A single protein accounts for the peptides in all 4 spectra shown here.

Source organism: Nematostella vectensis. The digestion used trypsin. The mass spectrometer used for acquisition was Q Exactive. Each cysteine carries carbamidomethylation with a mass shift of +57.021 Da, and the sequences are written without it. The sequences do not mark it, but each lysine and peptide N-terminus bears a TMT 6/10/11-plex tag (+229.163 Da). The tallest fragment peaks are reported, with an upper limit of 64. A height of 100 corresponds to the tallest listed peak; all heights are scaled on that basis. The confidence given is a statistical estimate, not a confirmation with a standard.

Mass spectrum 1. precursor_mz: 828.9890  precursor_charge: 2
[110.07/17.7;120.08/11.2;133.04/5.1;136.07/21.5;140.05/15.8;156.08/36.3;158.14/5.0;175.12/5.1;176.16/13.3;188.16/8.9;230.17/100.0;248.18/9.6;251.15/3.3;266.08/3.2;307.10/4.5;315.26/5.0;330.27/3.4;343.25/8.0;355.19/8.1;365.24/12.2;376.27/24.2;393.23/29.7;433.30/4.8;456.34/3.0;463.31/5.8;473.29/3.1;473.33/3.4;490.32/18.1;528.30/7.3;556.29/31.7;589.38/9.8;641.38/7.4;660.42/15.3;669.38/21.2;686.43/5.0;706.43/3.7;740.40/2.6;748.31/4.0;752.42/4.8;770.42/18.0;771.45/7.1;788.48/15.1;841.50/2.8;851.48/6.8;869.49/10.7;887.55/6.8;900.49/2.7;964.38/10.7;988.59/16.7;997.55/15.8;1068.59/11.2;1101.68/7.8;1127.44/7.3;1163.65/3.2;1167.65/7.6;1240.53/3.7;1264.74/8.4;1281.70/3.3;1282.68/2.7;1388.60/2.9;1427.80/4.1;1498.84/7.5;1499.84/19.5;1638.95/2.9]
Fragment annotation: y(1) +K at 376.27 | y(2) +N at 490.32 | y(3) +V at 589.38 | y(4) +A at 660.42 | y(5) +Q at 788.48 | y(6) +V at 887.55 | y(7) +T at 988.59 | y(8) +I at 1101.68 | y(9) +Y at 1264.74 | b(1) +Y at 393.23 | b(2) +Y at 556.29 | b(3) +I at 669.38 | b(4) +T at 770.42 | b(5) +V at 869.49 | b(6) +Q at 997.55 | b(7) +A at 1068.59 | b(8) +V at 1167.65 | b(9) +N at 1281.70 | y(2)-NH3 at 473.29 | y(5)-NH3 at 771.45 | b(4)-H2O at 752.42 | b(5)-H2O at 851.48 | a(1) at 365.24 | a(2) at 528.30 | a(3) at 641.38 | a(5) at 841.50 | Y immonium at 136.07 | tag ion at 230.17
Best match: YYITVQAVNK
Probability correct: 99%

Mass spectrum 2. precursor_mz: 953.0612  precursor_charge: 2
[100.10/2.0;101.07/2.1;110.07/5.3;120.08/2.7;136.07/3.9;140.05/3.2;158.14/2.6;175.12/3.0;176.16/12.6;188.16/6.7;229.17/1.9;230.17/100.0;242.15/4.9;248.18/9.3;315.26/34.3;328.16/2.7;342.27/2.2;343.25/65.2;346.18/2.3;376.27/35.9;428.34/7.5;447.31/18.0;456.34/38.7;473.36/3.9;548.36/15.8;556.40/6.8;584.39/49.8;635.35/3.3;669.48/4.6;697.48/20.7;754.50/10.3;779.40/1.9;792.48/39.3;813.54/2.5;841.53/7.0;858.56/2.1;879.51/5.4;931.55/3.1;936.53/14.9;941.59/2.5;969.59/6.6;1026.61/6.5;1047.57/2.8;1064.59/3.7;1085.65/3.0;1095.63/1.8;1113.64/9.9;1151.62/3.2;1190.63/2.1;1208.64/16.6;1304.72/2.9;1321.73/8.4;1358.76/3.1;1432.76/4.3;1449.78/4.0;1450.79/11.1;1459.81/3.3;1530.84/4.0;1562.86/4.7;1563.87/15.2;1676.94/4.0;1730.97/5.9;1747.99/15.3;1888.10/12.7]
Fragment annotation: y(1) +K at 376.27 | y(2) +A at 447.31 | y(3) +T at 548.36 | y(5) +PF at 792.48 | y(6) +S at 879.51 | y(7) +G at 936.53 | y(8) +Q at 1064.59 | y(9) +S at 1151.62 | y(10) +G at 1208.64 | y(11) +L at 1321.73 | y(12) +Q at 1449.78 | y(13) +I at 1562.86 | b(1) +I at 343.25 | b(2) +I at 456.34 | b(3) +Q at 584.39 | b(4) +L at 697.48 | b(5) +G at 754.50 | b(6) +S at 841.53 | b(7) +Q at 969.59 | b(8) +G at 1026.61 | b(9) +S at 1113.64 | y(8)-NH3 at 1047.57 | y(10)-H2O at 1190.63 | y(12)-NH3 at 1432.76 | b(9)-H2O at 1095.63 | a(1) at 315.26 | a(2) at 428.34 | a(3) at 556.40 | a(4) at 669.48 | a(6) at 813.54 | a(7) at 941.59 | a(9) at 1085.65 | internal IQ at 242.15 | internal PFT-H2O at 328.16 | internal PFT at 346.18 | Q immonium at 101.07 | F immonium at 120.08 | tag ion at 230.17
Best match: IIQLGSQGSPFTAK
Probability correct: 99%

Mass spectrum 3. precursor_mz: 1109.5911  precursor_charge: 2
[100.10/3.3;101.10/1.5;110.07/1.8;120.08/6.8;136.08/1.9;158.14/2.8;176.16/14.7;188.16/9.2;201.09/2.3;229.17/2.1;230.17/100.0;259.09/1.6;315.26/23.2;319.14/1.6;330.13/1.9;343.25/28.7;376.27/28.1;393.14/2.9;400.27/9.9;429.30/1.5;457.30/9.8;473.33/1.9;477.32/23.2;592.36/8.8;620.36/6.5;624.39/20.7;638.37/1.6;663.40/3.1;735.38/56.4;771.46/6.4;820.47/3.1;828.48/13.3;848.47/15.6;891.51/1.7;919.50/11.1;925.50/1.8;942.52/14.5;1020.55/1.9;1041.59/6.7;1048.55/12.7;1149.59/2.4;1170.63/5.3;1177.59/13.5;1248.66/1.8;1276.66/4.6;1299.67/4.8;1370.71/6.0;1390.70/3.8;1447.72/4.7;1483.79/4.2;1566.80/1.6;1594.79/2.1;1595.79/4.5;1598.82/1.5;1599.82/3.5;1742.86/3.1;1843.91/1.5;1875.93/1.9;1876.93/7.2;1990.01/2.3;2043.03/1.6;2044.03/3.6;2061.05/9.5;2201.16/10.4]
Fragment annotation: y(1) +K at 376.27 | y(2) +T at 477.32 | y(3) +F at 624.39 | y(4) +F at 771.46 | y(5) +G at 828.48 | y(6) +N at 942.52 | y(7) +V at 1041.59 | y(8) +E at 1170.63 | y(9) +E at 1299.67 | y(10) +A at 1370.71 | y(11) +I at 1483.79 | y(12) +D at 1598.82 | y(15) +GGY at 1875.93 | b(1) +I at 343.25 | b(2) +G at 400.27 | b(3) +G at 457.30 | b(4) +Y at 620.36 | b(5) +D at 735.38 | b(6) +I at 848.47 | b(7) +A at 919.50 | b(8) +E at 1048.55 | b(9) +E at 1177.59 | b(10) +V at 1276.66 | b(11) +N at 1390.70 | b(12) +G at 1447.72 | b(13) +F at 1594.79 | y(6)-NH3 at 925.50 | a(1) at 315.26 | a(3) at 429.30 | a(4) at 592.36 | a(6) at 820.47 | a(7) at 891.51 | a(8) at 1020.55 | a(9) at 1149.59 | a(10) at 1248.66 | a(13) at 1566.80 | internal AE at 201.09 | internal EE at 259.09 | internal NGF at 319.14 | internal AEE at 330.13 | internal GGYD at 393.14 | F immonium at 120.08 | Y immonium at 136.08 | tag ion at 230.17
Best match: IGGYDIAEEVNGFFTK
Probability correct: 99%

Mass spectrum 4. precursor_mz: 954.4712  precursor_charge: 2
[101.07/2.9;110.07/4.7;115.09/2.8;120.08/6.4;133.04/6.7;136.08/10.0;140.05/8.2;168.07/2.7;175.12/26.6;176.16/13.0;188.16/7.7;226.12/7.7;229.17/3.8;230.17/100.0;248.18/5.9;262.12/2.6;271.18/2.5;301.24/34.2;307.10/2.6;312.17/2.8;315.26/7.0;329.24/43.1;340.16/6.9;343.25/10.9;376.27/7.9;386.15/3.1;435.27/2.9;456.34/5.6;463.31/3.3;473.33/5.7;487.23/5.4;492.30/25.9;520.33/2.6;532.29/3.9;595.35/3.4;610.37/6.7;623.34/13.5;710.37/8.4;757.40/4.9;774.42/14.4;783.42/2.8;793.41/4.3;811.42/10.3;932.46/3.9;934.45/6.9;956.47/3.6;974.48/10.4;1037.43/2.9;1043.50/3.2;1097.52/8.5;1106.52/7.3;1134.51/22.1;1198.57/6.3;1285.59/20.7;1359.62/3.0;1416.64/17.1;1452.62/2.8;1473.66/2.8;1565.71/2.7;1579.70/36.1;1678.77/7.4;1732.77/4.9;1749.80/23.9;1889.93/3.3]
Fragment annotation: y(1) +R at 175.12 | y(3) +FI at 435.27 | y(6) +PQN at 774.42 | y(7) +C at 934.45 | y(8) +Y at 1097.52 | y(9) +T at 1198.57 | y(10) +S at 1285.59 | y(11) +M at 1416.64 | y(12) +Y at 1579.70 | b(1) +V at 329.24 | b(2) +Y at 492.30 | b(3) +M at 623.34 | b(4) +S at 710.37 | b(5) +T at 811.42 | b(6) +Y at 974.48 | b(7) +C at 1134.51 | b(9) +PQ at 1359.62 | b(10) +N at 1473.66 | y(2)-NH3 at 271.18 | y(4)-NH3 at 532.29 | y(6)-NH3 at 757.40 | b(5)-H2O at 793.41 | b(6)-H2O at 956.47 | a(1) at 301.24 | a(3) at 595.35 | a(5) at 783.42 | a(7) at 1106.52 | internal PQ at 226.12 | internal NF at 262.12 | internal PQN at 340.16 | internal CPQ at 386.15 | internal PQNF at 487.23 | Q immonium at 101.07 | F immonium at 120.08 | C(cam) immonium at 133.04 | Y immonium at 136.08 | tag ion at 230.17
Best match: VYMSTYCPQNFIR
Probability correct: 99%

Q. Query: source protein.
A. Fibronectin type-III domain-containing protein (NEMVEDRAFT_v1g242265, A7S1W3).